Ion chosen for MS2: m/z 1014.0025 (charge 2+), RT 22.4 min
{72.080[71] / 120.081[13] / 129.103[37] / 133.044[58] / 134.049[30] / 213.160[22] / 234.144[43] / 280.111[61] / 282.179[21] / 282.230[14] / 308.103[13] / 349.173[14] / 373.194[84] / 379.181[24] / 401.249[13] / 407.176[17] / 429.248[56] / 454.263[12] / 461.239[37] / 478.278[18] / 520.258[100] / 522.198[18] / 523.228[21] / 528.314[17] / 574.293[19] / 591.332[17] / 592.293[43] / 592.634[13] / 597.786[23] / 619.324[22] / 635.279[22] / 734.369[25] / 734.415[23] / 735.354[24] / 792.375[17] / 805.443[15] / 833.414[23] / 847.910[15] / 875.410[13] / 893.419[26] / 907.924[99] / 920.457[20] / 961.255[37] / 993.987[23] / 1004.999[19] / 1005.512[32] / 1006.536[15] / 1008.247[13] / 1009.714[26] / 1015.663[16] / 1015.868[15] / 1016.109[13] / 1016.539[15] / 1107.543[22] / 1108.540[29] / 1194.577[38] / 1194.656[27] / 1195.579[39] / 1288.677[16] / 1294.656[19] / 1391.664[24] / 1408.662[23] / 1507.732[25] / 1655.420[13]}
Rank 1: VIC(+57.02)FVDVSTLTAEDKDSK, 99%
Modified residues: carbamidomethylation on C3; Precursor mass error: -1.2 ppm; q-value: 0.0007; Protein match: A-kinase anchoring protein 4 (AKAP4, F6Y5Z4); Species: Equus caballus
Fragment matches:
immonium V	72.080
immonium F	120.081
y1-H2O	129.103
immonium C(cam)	133.044
b2	213.160
y2	234.144
int C(+57.02)F-CO	280.111
int C(+57.02)F	308.103
y3	349.173
b3	373.194
int C(+57.02)FV	407.176
int FVDV	461.239
b4	520.258
int C(+57.02)FVD	522.198
y5-H2O	574.293
a5	591.332
y5	592.293
y11^2	597.786
b5	619.324
b6	734.369
y7	792.375
b7	833.414
y8-H2O	875.410
y8	893.419
y16^2	907.924
b8	920.457
precursor-H2O^2	1004.999
y10	1107.543
y10 M+1	1108.540
y11	1194.577
y11 M+1	1195.579
b12-H2O	1288.677
y13-NH3	1391.664
y13	1408.662
y14	1507.732

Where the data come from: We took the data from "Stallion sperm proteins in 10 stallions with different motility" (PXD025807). Sample: Equus caballus. Sample details: material: spermatozoa; method: reversed-phase UHPLC, positive ESI, Q-TOF, auto MS/MS, label-free. Protein cleavage by trypsin. Fragmented using CID.